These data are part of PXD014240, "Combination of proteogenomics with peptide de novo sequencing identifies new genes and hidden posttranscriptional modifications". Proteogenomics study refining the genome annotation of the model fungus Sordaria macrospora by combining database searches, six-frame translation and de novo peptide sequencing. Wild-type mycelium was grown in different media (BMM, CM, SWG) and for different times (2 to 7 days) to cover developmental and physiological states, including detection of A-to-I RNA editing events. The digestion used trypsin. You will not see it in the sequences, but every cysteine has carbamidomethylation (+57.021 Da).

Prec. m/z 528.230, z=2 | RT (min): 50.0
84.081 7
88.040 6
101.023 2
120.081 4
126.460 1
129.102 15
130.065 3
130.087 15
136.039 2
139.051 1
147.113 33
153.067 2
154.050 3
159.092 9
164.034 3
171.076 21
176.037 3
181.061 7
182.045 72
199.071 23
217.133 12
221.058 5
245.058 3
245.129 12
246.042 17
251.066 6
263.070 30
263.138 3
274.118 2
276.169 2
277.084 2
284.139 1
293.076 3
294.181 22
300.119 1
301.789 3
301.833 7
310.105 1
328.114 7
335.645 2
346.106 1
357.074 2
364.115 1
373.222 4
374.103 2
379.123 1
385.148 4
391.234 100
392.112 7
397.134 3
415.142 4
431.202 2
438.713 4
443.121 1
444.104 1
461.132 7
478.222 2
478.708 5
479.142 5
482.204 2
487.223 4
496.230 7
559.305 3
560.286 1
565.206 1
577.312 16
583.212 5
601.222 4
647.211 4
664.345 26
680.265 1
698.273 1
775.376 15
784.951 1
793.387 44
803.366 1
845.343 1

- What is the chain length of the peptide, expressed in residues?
  Its length is 8 residues.

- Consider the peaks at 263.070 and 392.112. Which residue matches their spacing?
  It works out to 129.042, which fits glutamate (E) (residue mass 129.043).

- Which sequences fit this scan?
  * DM(ox)ESWPFK (0.99)

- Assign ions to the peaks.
  84.081 -> immonium K-NH3 | 88.040 -> a1 | 120.081 -> immonium F | 129.102 -> y1-H2O | 130.087 -> y1-NH3 | 147.113 -> y1 | 159.092 -> immonium W | 199.071 -> b2-CH4SO | 217.133 -> PF-CO internal | 245.058 -> b2-H2O | 245.129 -> PF internal | 263.070 -> b2 | 274.118 -> SW internal | 276.169 -> y2-H2O | 277.084 -> M(ox)E internal | 284.139 -> WP internal | 294.181 -> y2 | 328.114 -> b3-CH4SO | 364.115 -> a3 | 373.222 -> y3-H2O | 374.103 -> b3-H2O | 391.234 -> y3 | 392.112 -> b3 | 461.132 -> b4-H2O | 479.142 -> b4 | 496.230 -> prec-CH4SO++ | 559.305 -> y4-H2O | 560.286 -> y4-NH3 | 577.312 -> y4 | 601.222 -> b5-CH4SO | 647.211 -> b5-H2O | 664.345 -> y5 | 698.273 -> b6-CH4SO | 775.376 -> y6-H2O | 793.387 -> y6 | 845.343 -> b7-CH4SO

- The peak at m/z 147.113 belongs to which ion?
  At m/z 147.113: y1, corresponding to the last residue (K), charge 1+.

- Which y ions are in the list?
  y1, y2, y3, y4, y5 and y6.

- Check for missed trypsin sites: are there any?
  No, none.